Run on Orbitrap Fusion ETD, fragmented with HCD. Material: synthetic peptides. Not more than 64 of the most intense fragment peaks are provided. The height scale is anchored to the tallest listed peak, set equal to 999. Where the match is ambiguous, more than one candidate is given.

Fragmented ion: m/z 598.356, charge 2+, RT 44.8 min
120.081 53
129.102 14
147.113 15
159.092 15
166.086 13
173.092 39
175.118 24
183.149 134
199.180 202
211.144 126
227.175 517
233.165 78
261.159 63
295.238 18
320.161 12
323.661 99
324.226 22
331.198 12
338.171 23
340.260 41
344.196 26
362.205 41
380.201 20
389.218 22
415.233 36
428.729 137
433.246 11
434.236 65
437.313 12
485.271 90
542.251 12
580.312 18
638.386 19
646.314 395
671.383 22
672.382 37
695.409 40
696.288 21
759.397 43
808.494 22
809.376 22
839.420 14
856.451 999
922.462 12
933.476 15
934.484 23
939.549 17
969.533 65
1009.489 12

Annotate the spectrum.
856.451 y8 | 227.175 b2 | 646.314 y6 | 199.180 a2 | 428.729 y8++ | 183.149 internal IP-CO | 211.144 internal IP | 323.661 y6++ | 485.271 y9++ | 434.236 y4 | 969.533 y9 | 759.397 y7 | 340.260 b3 | 173.092 internal TA | 175.118 y1 | 324.226 internal LIP | 380.201 y7++ | 839.420 y8-NH3 | 437.313 b4

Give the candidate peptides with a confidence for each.
LLIPLPDSTAR (confident)

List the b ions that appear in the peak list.
b2, b3 and b4.

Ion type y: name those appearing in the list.
y1, y4, y6, y7, y8 and y9.

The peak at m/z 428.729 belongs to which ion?
The signal at m/z 428.729 is annotated y8++: the last 8 residues (PLPDSTAR), charge 2+.